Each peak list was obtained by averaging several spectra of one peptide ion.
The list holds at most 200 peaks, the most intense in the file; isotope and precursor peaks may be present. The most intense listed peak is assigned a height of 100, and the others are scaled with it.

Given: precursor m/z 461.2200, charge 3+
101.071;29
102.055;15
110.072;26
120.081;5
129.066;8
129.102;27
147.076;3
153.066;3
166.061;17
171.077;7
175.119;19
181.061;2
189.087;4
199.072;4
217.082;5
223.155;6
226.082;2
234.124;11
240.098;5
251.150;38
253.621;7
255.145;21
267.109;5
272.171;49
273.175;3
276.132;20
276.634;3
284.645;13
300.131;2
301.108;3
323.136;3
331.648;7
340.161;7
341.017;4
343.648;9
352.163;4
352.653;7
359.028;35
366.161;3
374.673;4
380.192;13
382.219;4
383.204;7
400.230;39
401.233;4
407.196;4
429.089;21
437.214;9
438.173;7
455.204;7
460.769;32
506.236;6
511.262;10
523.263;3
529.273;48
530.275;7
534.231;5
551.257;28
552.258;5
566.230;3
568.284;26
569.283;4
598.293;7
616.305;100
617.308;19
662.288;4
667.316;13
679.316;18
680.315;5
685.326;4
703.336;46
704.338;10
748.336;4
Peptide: IHEGNQSSEQPR - secure, 99%
Molecular formula: C55H88N20O22
Theoretical neutral mass: 1380.6382 Da
Cleavages seen: 10 of 11
Protein: Phospho-2-dehydro-3-deoxyheptonate aldolase, Tyr-sensitive (aroF, P00888)
Protein positions: 306-317
Protein's organism: Escherichia coli
Fragment matches:
101.07 immonium Q
102.06 immonium E
110.07 immonium H
175.12 y1
189.09 internal SE-CO
199.07 internal SE-H2O
217.08 internal SE
223.16 a2
251.15 b2
255.15 y2-NH3
267.11 internal HE
272.17 y2
273.18 y2 M+1
276.13 b5 2+
276.63 b5 2+ M+1
300.13 internal GNQ
331.65 b6-NH3 2+
340.16 b6 2+
374.67 b7-H2O 2+
380.19 b3
382.22 y3-H2O
383.20 y3-NH3
400.23 y3
401.23 y3 M+1
407.20 y7-H2O 2+
437.21 b4
438.17 internal HEGN
511.26 y4-H2O
523.26 a5
529.27 y4
530.28 y4 M+1
534.23 b5-NH3
551.26 b5
552.26 b5 M+1
598.29 y5-H2O
616.31 y5
617.31 y5 M+1
662.29 b6-NH3
679.32 b6
680.32 b6 M+1
685.33 y6-H2O
703.34 y6
704.34 y6 M+1
748.34 b7-H2O

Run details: Material from Escherichia coli was analysed. Peptides were fragmented with HCD.